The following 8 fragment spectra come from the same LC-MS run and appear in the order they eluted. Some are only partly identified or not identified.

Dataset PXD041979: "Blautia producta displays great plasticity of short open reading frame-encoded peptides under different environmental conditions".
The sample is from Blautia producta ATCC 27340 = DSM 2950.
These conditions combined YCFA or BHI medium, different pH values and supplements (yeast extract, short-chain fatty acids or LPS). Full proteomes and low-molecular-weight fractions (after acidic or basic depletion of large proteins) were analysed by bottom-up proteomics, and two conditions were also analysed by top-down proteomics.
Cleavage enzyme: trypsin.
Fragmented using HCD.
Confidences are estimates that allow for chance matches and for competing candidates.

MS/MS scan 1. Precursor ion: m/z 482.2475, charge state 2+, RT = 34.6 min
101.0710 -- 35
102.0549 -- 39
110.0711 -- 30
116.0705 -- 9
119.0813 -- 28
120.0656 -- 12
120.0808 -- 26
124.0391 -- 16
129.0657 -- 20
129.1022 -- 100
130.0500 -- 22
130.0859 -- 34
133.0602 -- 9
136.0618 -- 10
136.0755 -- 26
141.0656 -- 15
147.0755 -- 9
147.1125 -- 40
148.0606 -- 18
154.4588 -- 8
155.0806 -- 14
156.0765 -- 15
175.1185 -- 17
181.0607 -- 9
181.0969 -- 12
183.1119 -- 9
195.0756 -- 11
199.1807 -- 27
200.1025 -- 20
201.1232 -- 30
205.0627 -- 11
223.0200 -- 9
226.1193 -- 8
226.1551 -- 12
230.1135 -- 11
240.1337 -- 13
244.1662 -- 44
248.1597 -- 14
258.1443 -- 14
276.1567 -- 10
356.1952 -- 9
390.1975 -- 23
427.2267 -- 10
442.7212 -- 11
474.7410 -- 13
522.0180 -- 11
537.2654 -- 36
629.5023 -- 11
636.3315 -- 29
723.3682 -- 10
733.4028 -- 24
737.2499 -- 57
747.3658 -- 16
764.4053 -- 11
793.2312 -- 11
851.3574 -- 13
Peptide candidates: {"AGAQVFGADK": "high"}
Marked peaks:
* 101.0710 = a2
* 120.0808 = immonium F
* 129.0657 = b2
* 129.1022 = y1-H2O
* 130.0859 = y1-NH3
* 147.1125 = y1
* 200.1025 = b3
* 390.1975 = y4
* 427.2267 = b5
* 537.2654 = y5
* 636.3315 = y6
* 747.3658 = y7-NH3

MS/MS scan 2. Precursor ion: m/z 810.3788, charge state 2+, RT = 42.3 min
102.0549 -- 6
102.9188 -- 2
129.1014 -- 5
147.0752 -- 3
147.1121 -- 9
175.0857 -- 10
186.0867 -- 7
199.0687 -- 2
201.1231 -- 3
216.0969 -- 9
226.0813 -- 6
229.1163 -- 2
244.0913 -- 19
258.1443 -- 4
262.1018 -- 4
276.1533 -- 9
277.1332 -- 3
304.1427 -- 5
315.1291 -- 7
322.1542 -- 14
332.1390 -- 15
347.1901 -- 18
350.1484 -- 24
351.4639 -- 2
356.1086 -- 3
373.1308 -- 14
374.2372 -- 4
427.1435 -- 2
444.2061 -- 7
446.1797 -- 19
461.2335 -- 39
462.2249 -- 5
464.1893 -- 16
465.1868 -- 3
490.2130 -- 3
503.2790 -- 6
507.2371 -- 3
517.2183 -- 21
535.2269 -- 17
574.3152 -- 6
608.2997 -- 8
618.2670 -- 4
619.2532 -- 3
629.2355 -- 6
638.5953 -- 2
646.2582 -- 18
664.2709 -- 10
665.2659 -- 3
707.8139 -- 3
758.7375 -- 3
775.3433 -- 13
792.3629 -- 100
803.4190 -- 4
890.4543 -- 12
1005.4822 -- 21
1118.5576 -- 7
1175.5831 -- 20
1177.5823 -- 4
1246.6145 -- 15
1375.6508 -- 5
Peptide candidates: {"NEEAGLDSQTAEQVK selected as M+1": "high"}
Marked peaks:
* 102.0549 = immonium E
* 129.1014 = y1-H2O
* 147.1121 = y1
* 216.0969 = a2
* 226.0813 = b2-H2O
* 244.0913 = b2
* 356.1086 = b3-NH3
* 373.1308 = b3
* 374.2372 = y3
* 427.1435 = b4-NH3
* 444.2061 = internal LDSQ
* 503.2790 = y4
* 574.3152 = y5
* 803.4190 = y7
* 890.4543 = y8
* 1005.4822 = y9
* 1118.5576 = y10
* 1175.5831 = y11
* 1246.6145 = y12
* 1375.6508 = y13

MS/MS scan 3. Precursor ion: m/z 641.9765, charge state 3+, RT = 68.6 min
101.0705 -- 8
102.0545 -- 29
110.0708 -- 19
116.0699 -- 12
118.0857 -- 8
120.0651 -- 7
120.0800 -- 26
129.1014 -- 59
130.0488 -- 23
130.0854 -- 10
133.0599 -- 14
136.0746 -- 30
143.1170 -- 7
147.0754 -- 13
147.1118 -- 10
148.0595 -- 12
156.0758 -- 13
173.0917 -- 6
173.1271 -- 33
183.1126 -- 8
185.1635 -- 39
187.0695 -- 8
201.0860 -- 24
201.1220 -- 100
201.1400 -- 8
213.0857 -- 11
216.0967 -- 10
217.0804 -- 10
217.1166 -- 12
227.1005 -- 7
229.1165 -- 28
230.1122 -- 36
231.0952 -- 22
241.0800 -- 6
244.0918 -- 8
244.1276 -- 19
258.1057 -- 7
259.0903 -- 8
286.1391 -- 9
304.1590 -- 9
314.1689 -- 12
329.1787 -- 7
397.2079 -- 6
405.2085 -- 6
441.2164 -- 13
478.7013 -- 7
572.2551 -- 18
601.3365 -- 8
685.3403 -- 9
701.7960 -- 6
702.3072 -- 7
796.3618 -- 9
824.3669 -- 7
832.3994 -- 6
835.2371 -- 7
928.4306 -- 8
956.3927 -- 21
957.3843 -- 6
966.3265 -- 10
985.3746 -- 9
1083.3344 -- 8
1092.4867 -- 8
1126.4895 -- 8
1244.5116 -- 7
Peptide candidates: {"FKEVQEAYDQIMHER selected as M+1": "fairly high"}
Marked peaks:
* 101.0705 = immonium Q
* 102.0545 = immonium E
* 110.0708 = immonium H
* 120.0800 = immonium F
* 136.0746 = immonium Y
* 244.1276 = b4-NH3^2+
* 304.1590 = y2
* 405.2085 = b3
* 441.2164 = y3
* 572.2551 = y4
* 685.3403 = y5
* 701.7960 = y11-NH3^2+
* 824.3669 = y13^2+
* 928.4306 = y7
* 1092.4867 = b9-H2O

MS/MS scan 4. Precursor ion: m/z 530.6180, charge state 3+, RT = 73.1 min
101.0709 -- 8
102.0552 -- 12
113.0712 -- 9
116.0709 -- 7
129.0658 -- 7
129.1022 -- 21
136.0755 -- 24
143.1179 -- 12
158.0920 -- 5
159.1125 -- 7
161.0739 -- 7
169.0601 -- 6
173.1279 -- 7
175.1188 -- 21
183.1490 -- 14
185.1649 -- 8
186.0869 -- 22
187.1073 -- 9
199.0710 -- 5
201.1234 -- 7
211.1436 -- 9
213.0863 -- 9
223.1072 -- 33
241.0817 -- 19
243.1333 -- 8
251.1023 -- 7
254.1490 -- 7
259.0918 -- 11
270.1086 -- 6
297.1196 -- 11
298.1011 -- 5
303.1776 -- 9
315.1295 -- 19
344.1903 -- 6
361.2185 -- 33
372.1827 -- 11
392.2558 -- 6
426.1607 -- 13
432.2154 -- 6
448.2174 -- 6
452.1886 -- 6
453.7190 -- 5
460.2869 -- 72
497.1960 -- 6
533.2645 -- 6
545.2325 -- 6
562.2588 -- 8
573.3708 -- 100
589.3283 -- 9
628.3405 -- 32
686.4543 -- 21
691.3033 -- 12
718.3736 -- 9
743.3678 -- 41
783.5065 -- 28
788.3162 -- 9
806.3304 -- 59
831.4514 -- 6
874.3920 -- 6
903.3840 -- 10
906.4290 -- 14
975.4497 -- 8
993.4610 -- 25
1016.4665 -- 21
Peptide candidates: {"KFGDNEDPLLVSVR selected as M+1": "high"}
Marked peaks:
* 102.0552 = immonium E
* 158.0920 = y1-NH3
* 159.1125 = internal VS-CO
* 175.1188 = y1
* 183.1490 = internal PL-CO
* 187.1073 = internal VS
* 211.1436 = internal PL
* 213.0863 = internal DP
* 344.1903 = y3-NH3
* 361.2185 = y3
* 392.2558 = y7^2+
* 448.2174 = b4
* 460.2869 = y4
* 545.2325 = b5-NH3
* 562.2588 = b5
* 573.3708 = y5
* 686.4543 = y6
* 691.3033 = b6
* 783.5065 = y7
* 788.3162 = b7-H2O
* 806.3304 = b7
* 903.3840 = b8
* 1016.4665 = b9

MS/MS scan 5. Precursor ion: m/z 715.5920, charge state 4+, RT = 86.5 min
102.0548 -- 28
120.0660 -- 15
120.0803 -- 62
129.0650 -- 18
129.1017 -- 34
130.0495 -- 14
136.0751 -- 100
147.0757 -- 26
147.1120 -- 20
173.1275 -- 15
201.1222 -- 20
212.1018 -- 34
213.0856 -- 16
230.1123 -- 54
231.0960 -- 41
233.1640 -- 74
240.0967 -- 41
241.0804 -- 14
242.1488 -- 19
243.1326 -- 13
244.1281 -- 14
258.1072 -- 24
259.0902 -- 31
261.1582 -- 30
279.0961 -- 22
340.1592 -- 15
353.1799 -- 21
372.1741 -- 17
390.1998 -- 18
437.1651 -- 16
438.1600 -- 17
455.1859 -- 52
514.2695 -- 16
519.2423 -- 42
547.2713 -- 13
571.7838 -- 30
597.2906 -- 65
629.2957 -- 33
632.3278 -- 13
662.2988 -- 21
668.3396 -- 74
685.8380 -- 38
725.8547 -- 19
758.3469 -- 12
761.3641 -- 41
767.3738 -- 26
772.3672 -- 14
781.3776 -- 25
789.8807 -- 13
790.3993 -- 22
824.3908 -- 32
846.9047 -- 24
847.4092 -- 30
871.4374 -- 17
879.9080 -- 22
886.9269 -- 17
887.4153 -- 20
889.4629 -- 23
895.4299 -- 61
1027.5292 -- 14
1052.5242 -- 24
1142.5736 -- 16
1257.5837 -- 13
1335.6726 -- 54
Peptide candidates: {"FIEEIGTYDPNQDPSVYKVDEEAAK selected as M+2": "high"}
Marked peaks:
* 102.0548 = immonium E
* 120.0803 = immonium F
* 129.1017 = y1-H2O
* 136.0751 = immonium Y
* 147.1120 = y1
* 201.1222 = y2-NH3
* 212.1018 = internal PN
* 213.0856 = internal DP
* 231.0960 = internal EE-CO
* 233.1640 = a2
* 241.0804 = internal EE-H2O
* 243.1326 = internal IE
* 259.0902 = internal EE
* 261.1582 = b2
* 279.0961 = internal YD
* 340.1592 = internal PNQ
* 372.1741 = internal IEE
* 390.1998 = b3
* 437.1651 = internal GTYD
* 455.1859 = internal DPNQ
* 519.2423 = b4
* 547.2713 = y5
* 597.2906 = y16^3+
* 632.3278 = b5
* 662.2988 = y6
* 668.3396 = y12^2+
* 725.8547 = y13^2+
* 761.3641 = y7
* 781.3776 = y14-NH3^2+
* 789.8807 = y14^2+
* 790.3993 = b7
* 846.9047 = y15^2+
* 847.4092 = y15^2+ isotope
* 871.4374 = y8-H2O
* 886.9269 = y16-NH3^2+
* 889.4629 = y8
* 895.4299 = y16^2+
* 1052.5242 = y9
* 1335.6726 = y12

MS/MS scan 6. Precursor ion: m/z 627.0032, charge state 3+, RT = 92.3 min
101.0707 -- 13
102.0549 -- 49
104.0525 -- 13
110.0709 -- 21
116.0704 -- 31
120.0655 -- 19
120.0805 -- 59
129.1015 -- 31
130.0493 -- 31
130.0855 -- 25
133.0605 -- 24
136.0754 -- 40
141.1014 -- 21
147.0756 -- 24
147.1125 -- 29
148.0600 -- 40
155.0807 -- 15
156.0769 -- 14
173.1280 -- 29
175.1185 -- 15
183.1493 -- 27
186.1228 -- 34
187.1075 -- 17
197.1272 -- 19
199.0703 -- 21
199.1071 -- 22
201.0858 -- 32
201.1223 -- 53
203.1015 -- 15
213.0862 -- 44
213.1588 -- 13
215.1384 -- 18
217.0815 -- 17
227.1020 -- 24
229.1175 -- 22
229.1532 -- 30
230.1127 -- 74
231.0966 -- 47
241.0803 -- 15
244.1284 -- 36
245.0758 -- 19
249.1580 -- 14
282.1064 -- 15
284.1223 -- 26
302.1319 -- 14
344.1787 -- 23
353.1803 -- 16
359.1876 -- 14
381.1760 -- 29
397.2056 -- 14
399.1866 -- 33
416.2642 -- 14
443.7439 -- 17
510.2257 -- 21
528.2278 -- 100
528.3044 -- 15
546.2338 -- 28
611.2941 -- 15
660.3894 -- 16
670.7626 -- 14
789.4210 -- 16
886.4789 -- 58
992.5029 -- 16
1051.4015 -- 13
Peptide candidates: {"FKNNEIFVPEMLVAAR selected as M+1": "medium"}
Marked peaks:
* 102.0549 = immonium E
* 104.0525 = immonium M
* 120.0805 = immonium F
* 175.1185 = y1
* 416.2642 = y4
* 443.7439 = y8^2+
* 660.3894 = y6
* 789.4210 = y7
* 886.4789 = y8
* 992.5029 = b8

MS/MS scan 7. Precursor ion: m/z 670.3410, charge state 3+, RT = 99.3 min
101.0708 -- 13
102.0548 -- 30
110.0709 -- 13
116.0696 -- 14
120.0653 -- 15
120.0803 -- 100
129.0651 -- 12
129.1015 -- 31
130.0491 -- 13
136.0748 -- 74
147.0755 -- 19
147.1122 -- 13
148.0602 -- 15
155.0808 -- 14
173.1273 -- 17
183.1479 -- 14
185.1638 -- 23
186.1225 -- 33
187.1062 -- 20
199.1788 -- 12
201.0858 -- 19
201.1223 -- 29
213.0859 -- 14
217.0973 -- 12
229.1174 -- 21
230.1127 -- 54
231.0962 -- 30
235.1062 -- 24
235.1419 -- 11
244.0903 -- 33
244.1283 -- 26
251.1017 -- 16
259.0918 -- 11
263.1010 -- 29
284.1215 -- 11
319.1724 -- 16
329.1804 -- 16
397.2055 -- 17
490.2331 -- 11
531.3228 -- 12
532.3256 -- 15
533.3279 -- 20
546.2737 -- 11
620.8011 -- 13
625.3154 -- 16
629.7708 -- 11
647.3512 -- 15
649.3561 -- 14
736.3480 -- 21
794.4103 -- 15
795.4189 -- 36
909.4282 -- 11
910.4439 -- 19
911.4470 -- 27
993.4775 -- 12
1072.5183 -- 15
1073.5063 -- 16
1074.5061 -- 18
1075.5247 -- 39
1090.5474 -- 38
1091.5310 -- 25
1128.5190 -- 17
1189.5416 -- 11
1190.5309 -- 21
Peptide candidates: {"GADVFIGVSAPGTVTEEMVK selected as M+2": "medium"}
Marked peaks:
* 101.0708 = a2
* 102.0548 = immonium E
* 120.0803 = immonium F
* 129.0651 = b2
* 129.1015 = y1-H2O
* 147.1122 = y1
* 244.0903 = b3
* 244.1283 = internal GVS
* 490.2331 = b5
* 736.3480 = y6
* 993.4775 = y9
* 1072.5183 = y10-H2O
* 1073.5063 = y10-NH3
* 1074.5061 = y10-NH3 isotope
* 1090.5474 = y10

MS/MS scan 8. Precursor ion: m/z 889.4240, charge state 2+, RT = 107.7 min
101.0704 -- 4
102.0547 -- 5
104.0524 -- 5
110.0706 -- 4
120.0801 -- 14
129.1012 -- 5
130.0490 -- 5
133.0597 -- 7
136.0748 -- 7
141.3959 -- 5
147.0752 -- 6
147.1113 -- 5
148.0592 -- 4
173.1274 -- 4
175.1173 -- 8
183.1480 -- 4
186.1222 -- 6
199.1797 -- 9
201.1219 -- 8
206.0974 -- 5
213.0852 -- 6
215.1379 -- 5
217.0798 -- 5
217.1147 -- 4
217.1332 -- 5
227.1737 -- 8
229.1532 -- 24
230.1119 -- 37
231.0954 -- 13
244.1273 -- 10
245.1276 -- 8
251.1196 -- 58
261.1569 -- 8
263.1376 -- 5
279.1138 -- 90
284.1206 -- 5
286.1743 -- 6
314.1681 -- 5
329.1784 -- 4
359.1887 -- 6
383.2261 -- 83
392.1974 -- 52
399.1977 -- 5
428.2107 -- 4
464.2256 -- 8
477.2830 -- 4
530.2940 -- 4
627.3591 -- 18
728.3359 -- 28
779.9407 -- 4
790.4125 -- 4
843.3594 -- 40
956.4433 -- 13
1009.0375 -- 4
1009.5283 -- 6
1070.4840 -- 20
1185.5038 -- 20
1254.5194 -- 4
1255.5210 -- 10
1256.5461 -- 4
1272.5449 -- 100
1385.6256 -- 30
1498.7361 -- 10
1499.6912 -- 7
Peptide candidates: {"MFLISDNIDTYTGMR selected as M+1": "high"}
Marked peaks:
* 104.0524 = immonium M
* 120.0801 = immonium F
* 136.0748 = immonium Y
* 173.1274 = internal IS-CO
* 175.1173 = y1
* 199.1797 = internal LI-CO
* 201.1219 = internal IS
* 217.0798 = internal DT
* 227.1737 = internal LI
* 251.1196 = a2
* 261.1569 = internal FL
* 279.1138 = b2
* 392.1974 = b3
* 464.2256 = y4
* 728.3359 = y6
* 843.3594 = y7
* 956.4433 = y8
* 1070.4840 = y9
* 1185.5038 = y10
* 1255.5210 = y11-NH3
* 1272.5449 = y11
* 1385.6256 = y12